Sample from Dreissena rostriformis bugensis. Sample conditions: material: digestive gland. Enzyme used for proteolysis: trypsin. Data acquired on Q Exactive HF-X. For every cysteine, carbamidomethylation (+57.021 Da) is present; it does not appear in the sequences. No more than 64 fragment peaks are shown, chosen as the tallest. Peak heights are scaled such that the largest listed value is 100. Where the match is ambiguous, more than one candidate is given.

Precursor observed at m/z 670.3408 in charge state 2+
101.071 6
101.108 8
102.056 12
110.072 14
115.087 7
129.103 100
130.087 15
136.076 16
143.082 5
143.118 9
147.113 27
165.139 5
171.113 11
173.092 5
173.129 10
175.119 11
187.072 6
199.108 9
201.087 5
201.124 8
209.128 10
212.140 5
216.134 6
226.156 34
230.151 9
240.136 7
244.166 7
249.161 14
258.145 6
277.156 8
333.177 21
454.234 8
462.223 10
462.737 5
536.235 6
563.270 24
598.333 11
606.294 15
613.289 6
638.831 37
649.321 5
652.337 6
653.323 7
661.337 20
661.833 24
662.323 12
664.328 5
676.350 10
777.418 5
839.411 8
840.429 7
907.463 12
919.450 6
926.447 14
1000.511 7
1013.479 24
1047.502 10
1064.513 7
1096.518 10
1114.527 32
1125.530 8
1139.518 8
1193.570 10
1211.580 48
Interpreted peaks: 101.108 -> a1 | 102.056 -> E immonium | 129.103 -> y1-18 | 130.087 -> y1-17 | 136.076 -> Y immonium | 147.113 -> y1 | 171.113 -> int. PT-28 | 187.072 -> int. EG | 199.108 -> int. PT | 209.128 -> b2-17 | 226.156 -> b2 | 249.161 -> int. YI-28 | 258.145 -> y2-18 | 277.156 -> int. YI | 333.177 -> y3 | 462.223 -> y4 | 536.235 -> int. PTSSY | 563.270 -> y5 | 606.294 -> y11^2 | 649.321 -> int. PTSSYI | 661.337 -> precursor-18^2 | 661.833 -> precursor-17^2 | 664.328 -> b6 | 676.350 -> y6 | 777.418 -> b7 | 839.411 -> y7 | 926.447 -> y8 | 1013.479 -> y9 | 1047.502 -> b10-17 | 1096.518 -> y10-18 | 1114.527 -> y10 | 1193.570 -> b11 | 1211.580 -> y11
Match: KPTSSYITEGEK
Confidence: 0.99
Chemical formula: C58H94N14O22
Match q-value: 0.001
Measured neutral mass: 1338.667 Da